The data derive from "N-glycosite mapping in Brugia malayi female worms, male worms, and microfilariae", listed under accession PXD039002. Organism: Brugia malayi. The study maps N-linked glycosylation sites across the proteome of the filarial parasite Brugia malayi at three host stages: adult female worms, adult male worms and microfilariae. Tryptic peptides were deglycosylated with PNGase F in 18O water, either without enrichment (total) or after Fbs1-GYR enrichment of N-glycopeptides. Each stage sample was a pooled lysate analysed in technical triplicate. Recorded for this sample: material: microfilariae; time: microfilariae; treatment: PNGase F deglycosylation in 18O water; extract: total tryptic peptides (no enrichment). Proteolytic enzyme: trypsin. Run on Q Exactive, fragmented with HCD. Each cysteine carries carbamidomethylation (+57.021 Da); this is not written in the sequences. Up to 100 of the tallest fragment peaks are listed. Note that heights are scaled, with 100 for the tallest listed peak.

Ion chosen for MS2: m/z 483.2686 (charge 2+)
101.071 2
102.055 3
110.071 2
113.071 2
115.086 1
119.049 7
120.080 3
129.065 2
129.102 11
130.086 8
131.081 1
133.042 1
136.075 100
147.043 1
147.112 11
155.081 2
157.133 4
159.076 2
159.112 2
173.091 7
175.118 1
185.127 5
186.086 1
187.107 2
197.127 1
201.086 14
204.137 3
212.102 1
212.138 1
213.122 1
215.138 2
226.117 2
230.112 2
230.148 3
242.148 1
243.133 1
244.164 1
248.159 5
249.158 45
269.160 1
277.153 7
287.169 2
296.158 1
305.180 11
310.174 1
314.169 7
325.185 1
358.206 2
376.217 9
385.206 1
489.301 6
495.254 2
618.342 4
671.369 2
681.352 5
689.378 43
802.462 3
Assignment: YIAELAGTK (99%)
Molecular formula: C44H72N10O14; Calculated monoisotopic mass: 964.5229 Da; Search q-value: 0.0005; Precursor neutral mass: 964.523 Da
Fragment ions: 147.112 -> y1, 248.159 -> y2, 305.180 -> y3, 376.217 -> y4, 489.301 -> y5, 618.342 -> y6, 689.378 -> y7, 802.462 -> y8, 277.153 -> b2, 129.102 -> y1-H2O, 130.086 -> y1-NH3, 230.148 -> y2-H2O, 287.169 -> y3-H2O, 358.206 -> y4-H2O, 671.369 -> y7-H2O, 249.158 -> a2, 101.071 -> internal-AG-CO, 129.065 -> internal-AG, 131.081 -> internal-GT-CO, 157.133 -> internal-IA-CO, 159.076 -> internal-GT, 173.091 -> internal-AE-CO, 185.127 -> internal-IA, 201.086 -> internal-AE, 212.102 -> internal-AGT-H2O, 215.138 -> internal-EL-CO, 230.112 -> internal-AGT, 242.148 -> internal-LAG, 243.133 -> internal-EL, 296.158 -> internal-IAE-H2O, 314.169 -> internal-IAE, 385.206 -> internal-AELA, 102.055 -> immonium E, 136.075 -> immonium Y